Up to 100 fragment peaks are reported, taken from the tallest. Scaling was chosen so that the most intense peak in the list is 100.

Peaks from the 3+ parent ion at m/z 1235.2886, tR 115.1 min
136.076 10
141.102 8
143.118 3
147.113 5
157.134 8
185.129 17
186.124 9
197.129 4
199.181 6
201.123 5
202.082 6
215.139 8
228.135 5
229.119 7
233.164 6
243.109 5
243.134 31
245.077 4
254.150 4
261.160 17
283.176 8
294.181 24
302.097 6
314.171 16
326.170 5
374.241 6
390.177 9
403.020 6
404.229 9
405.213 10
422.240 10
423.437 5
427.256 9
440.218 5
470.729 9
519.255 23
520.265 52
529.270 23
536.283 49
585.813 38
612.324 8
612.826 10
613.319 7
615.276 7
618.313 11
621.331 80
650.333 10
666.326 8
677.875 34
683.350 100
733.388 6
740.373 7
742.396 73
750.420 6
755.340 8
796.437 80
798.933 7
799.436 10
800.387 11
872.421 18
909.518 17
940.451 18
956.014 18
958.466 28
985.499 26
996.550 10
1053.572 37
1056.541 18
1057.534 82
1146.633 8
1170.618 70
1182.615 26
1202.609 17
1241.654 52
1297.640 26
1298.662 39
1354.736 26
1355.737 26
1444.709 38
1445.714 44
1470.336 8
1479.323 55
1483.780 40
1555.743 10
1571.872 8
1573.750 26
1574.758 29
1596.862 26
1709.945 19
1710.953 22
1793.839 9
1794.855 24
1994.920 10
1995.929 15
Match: (+57.02)-KPPTFGDASVIALELLNSGYEFDEGSIIFNQFK, 45% or K(+57.02)PPTFGDASVIALELLNSGYEFDEGSIIFNQFK, 35%
Observed mass: 3702.844 Da
Peaks accounted for (first sequence): y1 at 147.113, y2 at 294.181, y3 at 422.240, y4 at 536.283, y5 at 683.350, y6 at 796.437, y7 at 909.518, y8 at 996.550, y9 at 1053.572, y10 at 1182.615, y11 at 1297.640, y12 at 1444.709, y13 at 1573.750, y15 at 1793.839, y17 at 1994.920, b1 at 186.124, b2 at 283.176, b7 at 800.387, b9 at 958.466, b10 at 1057.534, b10²⁺ at 529.270, b11 at 1170.618, b11²⁺ at 585.813, b12 at 1241.654, b12²⁺ at 621.331, b13 at 1354.736, b13²⁺ at 677.875, b14 at 1483.780, b14²⁺ at 742.396, b15 at 1596.862, b15²⁺ at 798.933, b16 at 1709.945, b18²⁺ at 956.014, y3-H2O at 404.229, y3-NH3 at 405.213, y4-NH3 at 519.255, y5-NH3 at 666.326, y13-H2O at 1555.743, b9-H2O at 940.451, b9-H2O²⁺ at 470.729, b10-H2O²⁺ at 520.265, b12-H2O²⁺ at 612.324, b14-H2O²⁺ at 733.388, b27-H2O²⁺ at 1445.714, internal IA-CO at 157.134, internal IA at 185.129, internal SI at 201.123, internal NS at 202.082, internal LE-CO at 215.139, internal LN at 228.135, internal IF-CO at 233.164, internal NQ at 243.109, internal LE at 243.134, internal DE at 245.077, internal IF at 261.160, internal DEG at 302.097, internal ALE at 314.171, internal IIF at 374.241, internal FNQ at 390.177, internal IALE at 427.256, internal PPTFGD at 615.276, imm(Y) at 136.076, b12-H2O²⁺ M+1 at 612.826, b15²⁺ M+1 at 799.436, b13 M+1 at 1355.737, y13 M+1 at 1574.758, b16 M+1 at 1710.953, y17 M+1 at 1995.929

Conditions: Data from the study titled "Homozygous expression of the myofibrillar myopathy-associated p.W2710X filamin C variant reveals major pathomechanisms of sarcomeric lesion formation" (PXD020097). Taxonomy: Mus musculus. Sample details: material: soleus muscle fiber sarcoplasm, laser-microdissected; extract: tryptic digest. Proteolytic enzyme: trypsin. The instrument used was Q Exactive.